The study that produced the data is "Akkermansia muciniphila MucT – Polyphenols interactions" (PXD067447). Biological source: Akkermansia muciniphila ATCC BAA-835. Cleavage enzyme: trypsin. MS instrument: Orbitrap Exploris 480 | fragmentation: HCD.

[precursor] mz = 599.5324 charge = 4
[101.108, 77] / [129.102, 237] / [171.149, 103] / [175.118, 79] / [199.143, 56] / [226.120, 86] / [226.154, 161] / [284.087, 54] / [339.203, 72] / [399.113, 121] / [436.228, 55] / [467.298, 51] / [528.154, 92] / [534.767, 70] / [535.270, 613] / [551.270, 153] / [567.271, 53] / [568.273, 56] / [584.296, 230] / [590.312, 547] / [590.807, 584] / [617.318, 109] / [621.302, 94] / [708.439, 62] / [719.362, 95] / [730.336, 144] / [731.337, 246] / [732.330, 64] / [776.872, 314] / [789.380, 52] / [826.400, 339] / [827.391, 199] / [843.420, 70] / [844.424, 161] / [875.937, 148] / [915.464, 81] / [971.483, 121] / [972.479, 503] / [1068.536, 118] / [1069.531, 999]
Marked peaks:
m/z 175.118: y1
m/z 621.302: y5
m/z 719.362: y11^2
m/z 776.872: y12^2
m/z 826.400: y13^2
m/z 551.270: y13^3
m/z 875.937: y14^2
m/z 584.296: y14^3
m/z 617.318: y15^3
m/z 284.087: b3-18
m/z 399.113: b4-18
m/z 528.154: b5-18
m/z 101.108: imm. K
Assignment: EGDDEVVVDTMRYHKSEMVR
Estimated confidence: 90%
Runners-up: nothing close
PTMs: none | Molecular formula: C99H159N29O36S2 | Calculated monoisotopic mass: 2394.0944 Da | Intensity explained: 26% | Bond coverage: 7 of 19 | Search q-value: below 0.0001 | Organism: Akkermansia muciniphila | Precursor neutral mass: 2394.100 Da
Looks chimeric with: KPGAIYMGGFR/2 at m/z 598.82, with b2 226.154, y4 436.228, b5 467.298, y5 567.271, y6 730.336, y7 843.420